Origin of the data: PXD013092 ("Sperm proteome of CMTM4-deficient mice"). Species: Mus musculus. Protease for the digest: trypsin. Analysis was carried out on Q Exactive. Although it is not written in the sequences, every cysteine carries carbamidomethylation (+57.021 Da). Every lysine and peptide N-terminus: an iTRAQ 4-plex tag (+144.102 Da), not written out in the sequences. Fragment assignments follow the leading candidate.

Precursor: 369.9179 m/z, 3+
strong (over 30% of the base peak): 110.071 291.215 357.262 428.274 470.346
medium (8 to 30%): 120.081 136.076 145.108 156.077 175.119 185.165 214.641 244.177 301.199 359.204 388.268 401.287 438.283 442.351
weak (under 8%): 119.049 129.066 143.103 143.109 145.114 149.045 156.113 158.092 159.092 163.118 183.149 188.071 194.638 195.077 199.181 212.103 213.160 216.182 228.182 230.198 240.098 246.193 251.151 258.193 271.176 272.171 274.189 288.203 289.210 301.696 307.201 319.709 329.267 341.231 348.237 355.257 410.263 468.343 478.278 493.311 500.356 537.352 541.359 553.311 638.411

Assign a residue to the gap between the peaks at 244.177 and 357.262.
Observed 113.085, residue mass 113.084, matched to leucine or isoleucine (L/I).

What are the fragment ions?
m/z 110.071: imm. H
m/z 145.108: intact tag
m/z 214.641: y2++
m/z 216.182: a1
m/z 244.177: b1
m/z 251.151: int(LH)
m/z 274.189: y1-NH3
m/z 291.215: y1
m/z 319.709: y4++
m/z 329.267: a2
m/z 357.262: b2
m/z 410.263: y2-H2O
m/z 428.274: y2
m/z 442.351: a3
m/z 470.346: b3
m/z 541.359: y3
m/z 638.411: y4

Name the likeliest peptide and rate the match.
VLLPLHK (very likely)

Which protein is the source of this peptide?
Serine/threonine-protein phosphatase 2A 56 kDa regulatory subunit gamma isoform (Ppp2r5c, Q60996), residues 250 to 256 (shared; other genes: 1).

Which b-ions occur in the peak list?
b1, b2 and b3.

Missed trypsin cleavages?
No, none.